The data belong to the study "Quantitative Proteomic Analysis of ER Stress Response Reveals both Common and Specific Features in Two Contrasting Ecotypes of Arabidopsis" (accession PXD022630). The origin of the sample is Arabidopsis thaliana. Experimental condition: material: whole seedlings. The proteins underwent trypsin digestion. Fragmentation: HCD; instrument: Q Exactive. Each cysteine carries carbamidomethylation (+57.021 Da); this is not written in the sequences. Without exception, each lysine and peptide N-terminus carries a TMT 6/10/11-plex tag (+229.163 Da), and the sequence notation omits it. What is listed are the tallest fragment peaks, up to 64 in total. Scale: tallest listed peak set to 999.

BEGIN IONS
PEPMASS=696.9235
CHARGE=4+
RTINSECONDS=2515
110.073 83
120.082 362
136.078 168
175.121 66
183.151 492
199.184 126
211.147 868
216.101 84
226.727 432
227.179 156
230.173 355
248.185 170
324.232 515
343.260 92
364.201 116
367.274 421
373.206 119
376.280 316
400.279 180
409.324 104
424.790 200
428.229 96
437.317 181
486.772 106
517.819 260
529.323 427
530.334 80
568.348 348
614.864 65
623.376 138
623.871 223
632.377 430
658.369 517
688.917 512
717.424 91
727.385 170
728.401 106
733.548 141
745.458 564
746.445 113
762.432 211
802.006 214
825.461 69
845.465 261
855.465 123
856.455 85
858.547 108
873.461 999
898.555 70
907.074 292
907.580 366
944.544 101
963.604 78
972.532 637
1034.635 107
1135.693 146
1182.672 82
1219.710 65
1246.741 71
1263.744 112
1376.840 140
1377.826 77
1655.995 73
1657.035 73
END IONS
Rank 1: GLEESQVPLIIIQTADDKK
Est. probability: 99%
Chemical formula: C116[13C]12H217N26[15N]3O38; Calculated monoisotopic mass: 2783.6253 Da; Error: +14.2 ppm; Bonds covered: 16 of 18; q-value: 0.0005; Precursor neutral mass: 2783.665 Da; Stretches of unproven order: G1-L2, S5-Q6
Annotated peaks: y1 = 376.280, y2 = 733.548, y2++ = 367.274, y3++ = 424.790, y4 = 963.604, y5 = 1034.635, y5++ = 517.819, y6 = 1135.693, y6++ = 568.348, y7 = 1263.744, y7++ = 632.377, y8 = 1376.840, y8++ = 688.917, y9++ = 745.458, y10++ = 802.006, y11++ = 858.547, y12++ = 907.074, b2 = 400.279, b3 = 529.323, b4 = 658.369, b6 = 873.461, b7 = 972.532, b9 = 1182.672, y7-H2O++ = 623.376, y12-NH3++ = 898.555, b5-H2O = 727.385, a6 = 845.465, a7 = 944.544, int PL-CO = 183.151, int LI-CO = 199.184, int PL = 211.147, int SQ = 216.101, int LI = 227.179, int PLI = 324.232, int PLII = 437.317, whole tag = 230.173, b3 iso1 = 530.334, b5-H2O iso1 = 728.401, y12++ iso1 = 907.580, y8 iso1 = 1377.826